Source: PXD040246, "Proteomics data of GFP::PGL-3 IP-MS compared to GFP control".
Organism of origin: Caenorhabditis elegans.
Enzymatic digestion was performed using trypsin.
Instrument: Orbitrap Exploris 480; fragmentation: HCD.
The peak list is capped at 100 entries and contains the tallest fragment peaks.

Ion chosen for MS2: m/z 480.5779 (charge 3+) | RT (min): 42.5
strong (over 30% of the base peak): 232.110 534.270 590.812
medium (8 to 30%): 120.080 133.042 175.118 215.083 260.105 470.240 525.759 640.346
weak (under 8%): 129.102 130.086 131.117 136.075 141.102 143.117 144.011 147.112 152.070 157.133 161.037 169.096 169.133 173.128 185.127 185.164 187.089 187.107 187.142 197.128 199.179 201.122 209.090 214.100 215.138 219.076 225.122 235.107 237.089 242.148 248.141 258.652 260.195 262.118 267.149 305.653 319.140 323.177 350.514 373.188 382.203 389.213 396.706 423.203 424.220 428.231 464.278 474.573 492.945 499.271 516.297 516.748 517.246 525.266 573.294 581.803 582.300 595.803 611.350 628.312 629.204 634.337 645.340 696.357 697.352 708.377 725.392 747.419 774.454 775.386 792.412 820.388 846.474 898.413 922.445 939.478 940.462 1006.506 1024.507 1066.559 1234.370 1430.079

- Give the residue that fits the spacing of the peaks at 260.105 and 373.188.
  Peak-to-peak difference 113.083; matches leucine or isoleucine (L/I), residue mass 113.084.

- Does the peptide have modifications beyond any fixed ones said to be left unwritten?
  The answer is yes: carbamidomethylation on C1.

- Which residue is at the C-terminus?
  R = arginine.

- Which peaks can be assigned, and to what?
  175.12 [y1], 516.30 [y4], 258.65 [y4++], 645.34 [y5], 323.18 [y5++], 792.41 [y6], 396.71 [y6++], 939.48 [y7], 470.24 [y7++], 534.27 [y8++], 590.81 [y9++], 640.35 [y10++], 260.11 [b2], 373.19 [b3], 428.23 [y3-NH3], 499.27 [y4-NH3], 628.31 [y5-NH3], 775.39 [y6-NH3], 922.45 [y7-NH3], 525.27 [y8-H2O++], 525.76 [y8-NH3++], 581.80 [y9-H2O++], 582.30 [y9-NH3++], 133.04 [a1], 232.11 [a2], 474.57 [parent-H2O+++], 242.15 [internal-LQ], 389.21 [internal-LQF], 423.20 [internal-QFF], 120.08 [Imm-F]

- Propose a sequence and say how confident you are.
  1. C[Carbamidomethyl]VLQFFEANRR (99%)

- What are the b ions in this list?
  b2 and b3.

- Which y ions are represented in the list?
  y1, y4, y5, y6, y7, y8, y9 and y10.

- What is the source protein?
  F-box C protein (fbxc-51, Q9N4X2), residues 13 to 23.